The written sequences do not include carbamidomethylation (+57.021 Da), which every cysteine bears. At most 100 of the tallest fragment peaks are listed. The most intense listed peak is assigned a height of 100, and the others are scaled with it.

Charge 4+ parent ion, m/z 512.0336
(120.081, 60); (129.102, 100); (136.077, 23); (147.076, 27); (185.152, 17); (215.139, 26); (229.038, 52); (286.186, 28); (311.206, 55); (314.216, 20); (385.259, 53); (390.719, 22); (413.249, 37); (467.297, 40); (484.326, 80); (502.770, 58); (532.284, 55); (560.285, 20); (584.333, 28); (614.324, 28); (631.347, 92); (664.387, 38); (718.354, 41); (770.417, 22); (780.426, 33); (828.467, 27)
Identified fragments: [(532.28, "y5"), (631.35, "y6 +V"), (664.39, "y13(2+)"), (560.29, "b5"), (718.35, "b7 +AS"), (614.32, "y6-17")]
ID: KITGCASPGKTVTIVVRGSN
Est. probability: 60%

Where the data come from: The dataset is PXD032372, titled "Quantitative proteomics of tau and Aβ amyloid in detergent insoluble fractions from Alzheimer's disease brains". Organism(s): Homo sapiens. Sample conditions: material: frontal cortex; clinical group: Alzheimer's disease. Proteins were subjected to digestion with Lys-N. MS/MS on Orbitrap Eclipse, fragmentation by HCD.